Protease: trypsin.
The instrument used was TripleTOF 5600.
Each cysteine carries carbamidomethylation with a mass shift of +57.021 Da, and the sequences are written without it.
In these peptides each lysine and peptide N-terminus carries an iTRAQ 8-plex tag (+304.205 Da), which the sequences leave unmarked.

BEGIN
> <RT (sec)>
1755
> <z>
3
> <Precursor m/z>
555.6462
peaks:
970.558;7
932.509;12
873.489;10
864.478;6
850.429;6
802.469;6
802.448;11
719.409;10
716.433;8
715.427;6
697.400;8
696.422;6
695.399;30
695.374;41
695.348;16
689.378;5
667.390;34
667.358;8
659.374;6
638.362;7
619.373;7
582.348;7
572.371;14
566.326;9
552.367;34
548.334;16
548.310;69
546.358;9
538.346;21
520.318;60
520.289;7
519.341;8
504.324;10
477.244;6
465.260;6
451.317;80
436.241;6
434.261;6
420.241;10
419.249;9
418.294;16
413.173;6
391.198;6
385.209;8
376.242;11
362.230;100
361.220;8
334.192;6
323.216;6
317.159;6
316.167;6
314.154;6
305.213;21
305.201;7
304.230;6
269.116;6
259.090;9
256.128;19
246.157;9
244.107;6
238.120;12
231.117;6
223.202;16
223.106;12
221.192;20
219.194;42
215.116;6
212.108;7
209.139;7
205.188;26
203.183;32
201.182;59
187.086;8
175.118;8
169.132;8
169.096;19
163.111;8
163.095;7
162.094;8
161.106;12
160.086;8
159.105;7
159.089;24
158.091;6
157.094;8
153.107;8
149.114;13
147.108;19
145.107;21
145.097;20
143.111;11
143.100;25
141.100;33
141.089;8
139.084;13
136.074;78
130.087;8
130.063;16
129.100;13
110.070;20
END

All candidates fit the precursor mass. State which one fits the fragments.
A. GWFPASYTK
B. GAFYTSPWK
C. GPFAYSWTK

A, which is GWFPASYTK.

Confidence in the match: near certain
Explained peaks: 451.32 -> y1 | 552.37 -> y2 | 715.43 -> y3 | 802.47 -> y4 | 873.49 -> y5 | 970.56 -> y6 | 362.23 -> b1 | 548.31 -> b2 | 695.37 -> b3 | 932.51 -> b6-H2O | 520.32 -> a2 | 667.39 -> a3 | 238.12 -> internal PAS-H2O | 256.13 -> internal PAS | 316.17 -> internal FPA | 136.07 -> imm Y | 159.09 -> imm W | 305.21 -> intact tag